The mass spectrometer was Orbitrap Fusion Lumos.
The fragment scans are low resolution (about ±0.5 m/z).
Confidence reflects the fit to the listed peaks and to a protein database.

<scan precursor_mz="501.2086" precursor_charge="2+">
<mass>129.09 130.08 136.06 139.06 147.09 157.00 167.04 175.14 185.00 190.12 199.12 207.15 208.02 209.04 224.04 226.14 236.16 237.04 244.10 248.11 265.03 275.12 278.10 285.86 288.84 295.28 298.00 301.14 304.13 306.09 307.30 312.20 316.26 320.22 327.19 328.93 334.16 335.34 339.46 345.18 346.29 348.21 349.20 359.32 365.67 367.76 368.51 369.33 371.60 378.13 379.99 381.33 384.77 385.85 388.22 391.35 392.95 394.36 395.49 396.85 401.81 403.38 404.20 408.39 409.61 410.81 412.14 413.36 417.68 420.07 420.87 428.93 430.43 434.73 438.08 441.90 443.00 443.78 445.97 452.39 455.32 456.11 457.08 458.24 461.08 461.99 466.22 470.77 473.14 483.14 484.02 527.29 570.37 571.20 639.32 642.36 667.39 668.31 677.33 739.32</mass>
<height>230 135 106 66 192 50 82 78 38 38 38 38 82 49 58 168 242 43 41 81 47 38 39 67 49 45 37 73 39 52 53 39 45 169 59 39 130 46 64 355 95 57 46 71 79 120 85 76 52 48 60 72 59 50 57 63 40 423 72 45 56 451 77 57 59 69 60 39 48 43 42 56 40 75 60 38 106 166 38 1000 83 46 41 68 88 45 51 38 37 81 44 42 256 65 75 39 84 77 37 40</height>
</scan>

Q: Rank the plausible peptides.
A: S(+79.97)PS(+79.97)PKPTK
Reliability: 99%

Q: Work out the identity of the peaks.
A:
m/z 452.39: prec-H3PO4++
m/z 345.18: y3+
m/z 570.37: y5+
m/z 129.09: y1-H2O+
m/z 147.09: y1+
m/z 320.22: y6-H3PO4++ or b5-H2O++
m/z 334.16: b3-H3PO4+
m/z 455.32: y4-H2O+
m/z 167.04: b2-H3PO4+
m/z 248.11: y2+
m/z 571.20: y5+ isotope
m/z 265.03: b2+

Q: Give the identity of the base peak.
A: m/z 452.39, ion prec-H3PO4++, the whole peptide after loss of phosphoric acid.